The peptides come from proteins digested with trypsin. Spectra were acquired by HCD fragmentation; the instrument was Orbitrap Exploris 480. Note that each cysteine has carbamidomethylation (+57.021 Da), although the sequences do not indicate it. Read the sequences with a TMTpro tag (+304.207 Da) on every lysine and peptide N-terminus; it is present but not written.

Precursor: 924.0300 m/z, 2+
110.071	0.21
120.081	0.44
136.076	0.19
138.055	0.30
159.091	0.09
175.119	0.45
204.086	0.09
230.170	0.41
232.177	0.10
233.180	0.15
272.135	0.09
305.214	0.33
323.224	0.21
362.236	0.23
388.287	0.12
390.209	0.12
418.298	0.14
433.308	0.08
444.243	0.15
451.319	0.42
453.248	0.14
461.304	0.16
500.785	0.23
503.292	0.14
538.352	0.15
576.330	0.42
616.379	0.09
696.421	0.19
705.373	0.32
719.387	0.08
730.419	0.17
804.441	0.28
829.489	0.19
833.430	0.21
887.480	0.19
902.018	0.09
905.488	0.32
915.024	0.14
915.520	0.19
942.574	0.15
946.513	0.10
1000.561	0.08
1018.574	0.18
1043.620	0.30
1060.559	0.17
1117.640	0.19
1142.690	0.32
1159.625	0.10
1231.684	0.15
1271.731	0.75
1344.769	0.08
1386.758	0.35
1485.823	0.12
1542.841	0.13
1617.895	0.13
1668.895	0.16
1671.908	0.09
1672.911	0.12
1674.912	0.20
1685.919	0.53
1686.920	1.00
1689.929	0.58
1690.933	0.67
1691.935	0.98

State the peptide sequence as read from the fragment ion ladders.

Precursor record: m/z 924.0300 | charge 2+ | neutral mass 1846.045 Da.

In the y series, reading runs from the C-terminus and begins at water plus a proton (19.018):
y1 175.119: +156.101 = R
y3 390.209: +215.090 = possibly N + T, or Q + S (order not shown)
y4 503.292: +113.083 = L/I
y5 616.379: +113.087 = L/I
y6 730.419: +114.040 = N
y7 829.489: +99.070 = V
y8 942.574: +113.085 = L/I
y9 1043.620: +101.046 = T
y10 1142.690: +99.070 = V
y11 1271.731: +129.041 = E
y12 1386.758: +115.027 = D
y13 1485.823: +99.065 = V
The whole peptide (MH+) lies 361.23 above the last y ion, matching G with the terminal +304.21

Reading from the N-terminal end, the b series starts at a proton (1.007):
b1 362.236: +361.229 = G with the terminal +304.21
b2 461.304: +99.068 = V
b3 576.330: +115.026 = D
b4 705.373: +129.043 = E
b5 804.441: +99.068 = V
b6 905.488: +101.047 = T
b7 1018.574: +113.086 = L/I
b8 1117.640: +99.066 = V
b9 1231.684: +114.044 = N
b10 1344.769: +113.085 = L/I

Partial sequence: GVDEVTLVNLL<gap 215.090>R. Any L could be I.

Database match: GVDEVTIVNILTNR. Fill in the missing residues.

215.090 Da is TN, whose residues add up to 215.091.
Whole peptide: calculated 1846.048 Da, measured 1846.045.

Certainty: confident
Labelled peaks: 1271.731 y11, 175.119 y1, 576.330 b3, 1386.758 y12, 305.214 whole tag, 905.488 b6, 705.373 b4, 1142.690 y10, 1043.620 y9, 804.441 b5, 362.236 b1, 887.480 b6-H2O, 829.489 y7, 1117.640 b8, 915.520 precursor-NH3^2+, 1018.574 b7, 730.419 y6, 461.304 b2, 1231.684 b9, 942.574 y8, 503.292 y4, 915.024 precursor-H2O^2+, 390.209 y3, 1485.823 y13, 272.135 y2-NH3, 616.379 y5, 433.308 a2, 1000.561 b7-H2O, 1344.769 b10
Probably mixed in: LGEDNINVVEGNEQFISASK/3 at m/z 924.49, with 451.319 y1, 538.352 y2, 696.421 y4, 719.387 b4, 833.430 b5, 946.513 b6, 1060.559 b7, 1159.625 b8